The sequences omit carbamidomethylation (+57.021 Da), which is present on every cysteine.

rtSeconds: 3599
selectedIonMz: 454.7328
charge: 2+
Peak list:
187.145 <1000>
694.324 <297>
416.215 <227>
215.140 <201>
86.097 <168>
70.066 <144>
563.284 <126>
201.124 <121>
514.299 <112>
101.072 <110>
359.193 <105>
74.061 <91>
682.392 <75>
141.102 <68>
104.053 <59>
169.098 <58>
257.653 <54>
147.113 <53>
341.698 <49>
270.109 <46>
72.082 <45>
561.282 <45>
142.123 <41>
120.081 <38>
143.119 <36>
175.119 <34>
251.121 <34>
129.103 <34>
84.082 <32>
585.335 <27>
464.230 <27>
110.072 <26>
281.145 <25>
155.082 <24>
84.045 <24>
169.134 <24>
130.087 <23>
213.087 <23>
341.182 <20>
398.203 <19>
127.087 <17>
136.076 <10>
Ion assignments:
mz,ion
70.07,Imm-P
74.06,a1
84.08,Imm-K-NH3
86.10,Imm-L/I
104.05,Imm-M
120.08,Imm-F
127.09,GP-CO internal
129.10,y1-H2O
130.09,y1-NH3
147.11,y1
155.08,GP internal
187.15,a2
213.09,PD internal
215.14,b2
270.11,GPD internal
341.18,y3-H2O
359.19,y3
398.20,y4-H2O
416.22,y4
563.28,y5
694.32,y6
Top candidate: TIMFGPDK (99%)
Modifications: none
Monoisotopic mass: 907.4473 Da
Intensity explained: 72%
Measured neutral mass: 907.451 Da
Order taken from the database: T1-I2, P6-D7

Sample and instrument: In terms of species, the sample is from Mus musculus. Recorded for this sample: strain: A20; tumor type: B cell lymphoma; extract: membrane-enriched fraction. Peptides were generated by digestion with trypsin. Recorded with HCD fragmentation (instrument: Q Exactive).